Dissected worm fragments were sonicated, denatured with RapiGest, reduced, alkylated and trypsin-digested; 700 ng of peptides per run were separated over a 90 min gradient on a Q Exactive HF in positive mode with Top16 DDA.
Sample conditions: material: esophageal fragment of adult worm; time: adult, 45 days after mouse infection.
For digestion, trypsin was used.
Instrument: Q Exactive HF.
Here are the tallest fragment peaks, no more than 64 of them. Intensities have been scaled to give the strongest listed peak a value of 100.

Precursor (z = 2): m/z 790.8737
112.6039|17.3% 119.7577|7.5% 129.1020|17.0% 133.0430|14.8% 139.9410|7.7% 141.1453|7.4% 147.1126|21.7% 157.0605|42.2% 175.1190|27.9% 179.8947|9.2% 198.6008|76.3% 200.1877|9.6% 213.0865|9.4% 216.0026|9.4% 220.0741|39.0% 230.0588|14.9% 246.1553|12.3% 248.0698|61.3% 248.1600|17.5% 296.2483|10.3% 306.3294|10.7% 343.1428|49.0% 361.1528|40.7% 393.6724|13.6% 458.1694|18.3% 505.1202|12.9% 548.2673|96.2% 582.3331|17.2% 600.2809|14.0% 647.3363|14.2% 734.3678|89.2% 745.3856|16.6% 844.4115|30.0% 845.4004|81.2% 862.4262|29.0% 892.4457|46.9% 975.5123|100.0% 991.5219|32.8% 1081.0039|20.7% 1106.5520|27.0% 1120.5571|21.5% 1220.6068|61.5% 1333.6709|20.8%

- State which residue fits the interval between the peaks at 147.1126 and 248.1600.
  The step is 101.0474; threonine (T) has residue mass 101.0477 and matches it.

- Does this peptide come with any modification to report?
  Yes, it has carbamidomethylation on C1.

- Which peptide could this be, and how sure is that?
  C(cam)SLNMLQSVGNETK (0.99)

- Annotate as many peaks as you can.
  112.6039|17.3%[unknown] 119.7577|7.5%[unknown] 129.1020|17.0%[y1-H2O] 133.0430|14.8%[a1] 139.9410|7.7%[unknown] 141.1453|7.4%[unknown] 147.1126|21.7%[y1] 157.0605|42.2%[unknown] 175.1190|27.9%[unknown] 179.8947|9.2%[unknown] 198.6008|76.3%[unknown] 200.1877|9.6%[unknown] 213.0865|9.4%[unknown] 216.0026|9.4%[unknown] 220.0741|39.0%[a2] 230.0588|14.9%[b2-H2O] 246.1553|12.3%[unknown] 248.0698|61.3%[b2] 248.1600|17.5%[y2] 296.2483|10.3%[unknown] 306.3294|10.7%[unknown] 343.1428|49.0%[b3-H2O] 361.1528|40.7%[b3] 393.6724|13.6%[unknown] 458.1694|18.3%[b4-NH3] 505.1202|12.9%[unknown] 548.2673|96.2%[y5] 582.3331|17.2%[unknown] 600.2809|14.0%[unknown] 647.3363|14.2%[y6] 734.3678|89.2%[y7] 745.3856|16.6%[unknown] 844.4115|30.0%[y8-H2O] 845.4004|81.2%[y8-NH3] 862.4262|29.0%[y8] 892.4457|46.9%[unknown] 975.5123|100.0%[y9] 991.5219|32.8%[unknown] 1081.0039|20.7%[unknown] 1106.5520|27.0%[y10] 1120.5571|21.5%[unknown] 1220.6068|61.5%[unknown] 1333.6709|20.8%[y12]

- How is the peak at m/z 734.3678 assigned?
  The m/z 734.3678 peak is y7, meaning the last 7 residues (SVGNETK), charge 1+.

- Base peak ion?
  The peak at m/z 975.5123 is the ion y9, which here means the last 9 residues (LQSVGNETK), charge 1+.